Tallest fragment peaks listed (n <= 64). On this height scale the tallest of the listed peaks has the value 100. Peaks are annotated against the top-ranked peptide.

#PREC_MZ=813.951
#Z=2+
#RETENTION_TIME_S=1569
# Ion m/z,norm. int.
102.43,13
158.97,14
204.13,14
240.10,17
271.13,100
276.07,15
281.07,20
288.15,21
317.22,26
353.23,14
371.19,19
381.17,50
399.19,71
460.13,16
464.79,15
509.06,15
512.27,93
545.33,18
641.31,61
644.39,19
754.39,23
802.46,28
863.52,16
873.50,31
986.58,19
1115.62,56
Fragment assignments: y2 at 204.13, b2 at 271.13, y3 at 317.22, a3 at 371.19, b3-18 at 381.17, b3 at 399.19, b4 at 512.27, y5 at 545.33, b5 at 641.31, y6 at 644.39, b6 at 754.39, y8 at 802.46, y9 at 873.50, y10 at 986.58, y11 at 1115.62
What it could be:
1) (fo)-IEQLELASAVVELGK (strong, 90%)
Modifications: formylation on the N-terminus; Molecular formula: C72H123N17O25; Calculated monoisotopic mass: 1625.8876 Da; Share of listed intensity explained: 78%; Bond coverage: 10 of 14; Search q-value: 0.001; Protein's organism: Dictyostelium discoideum; Order not shown by the fragments: I1-E2, S8-A9, V11-E12, G14-K15

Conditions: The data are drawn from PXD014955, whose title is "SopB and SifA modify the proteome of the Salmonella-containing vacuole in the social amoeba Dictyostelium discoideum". The study's record names Dictyostelium discoideum and Salmonella enterica subsp. enterica serovar Typhimurium str. 14028S. Conditions of this sample: fraction: gel slice 1. Proteolytic enzyme: trypsin. Instrument used: Q Exactive. Fragmentation used: HCD.